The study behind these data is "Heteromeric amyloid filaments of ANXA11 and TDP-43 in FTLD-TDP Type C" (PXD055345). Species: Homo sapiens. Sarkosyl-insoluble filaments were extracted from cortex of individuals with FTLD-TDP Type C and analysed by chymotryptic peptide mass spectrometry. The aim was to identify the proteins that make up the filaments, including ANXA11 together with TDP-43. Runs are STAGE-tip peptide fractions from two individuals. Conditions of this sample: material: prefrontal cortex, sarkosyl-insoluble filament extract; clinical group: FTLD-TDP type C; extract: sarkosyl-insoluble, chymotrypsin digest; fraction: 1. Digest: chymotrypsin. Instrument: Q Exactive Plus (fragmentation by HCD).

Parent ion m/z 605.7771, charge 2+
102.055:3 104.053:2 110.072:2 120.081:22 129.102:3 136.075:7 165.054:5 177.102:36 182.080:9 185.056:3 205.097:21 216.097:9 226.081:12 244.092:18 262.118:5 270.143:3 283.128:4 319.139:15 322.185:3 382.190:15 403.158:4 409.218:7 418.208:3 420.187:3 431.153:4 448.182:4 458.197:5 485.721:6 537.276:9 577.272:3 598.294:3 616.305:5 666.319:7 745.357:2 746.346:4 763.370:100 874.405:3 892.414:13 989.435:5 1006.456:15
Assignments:
322.185  y2 +RF
409.218  y3 +S
537.276  y4 +Q
666.319  y5 +E
763.370  y6 +P
382.190  y6++
892.414  y7 +E
1006.456  y8 +N
205.097  b2 +GF
319.139  b3 +N
448.182  b4 +E
745.357  y6-H2O
746.346  y6-NH3
874.405  y7-H2O
989.435  y8-NH3
431.153  b4-NH3
177.102  a2
420.187  a4
216.097  int. QS
226.081  int. NE-H2O
244.092  int. NE
262.118  int. FN
598.294  int. PEQSR
102.055  imm(E)
120.081  imm(F)
Sequence: GFNEPEQSRF
Reliability: 99%
Alternative assignments: none
Modifications: none
Calculated mass: 1209.5415 Da
Error: -1.5 ppm
Matched intensity: 84%
Cleavages seen: 7 of 9
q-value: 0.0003
Neutral mass: 1209.540 Da
Residues the ladder does not order: G1-F2, R9-F10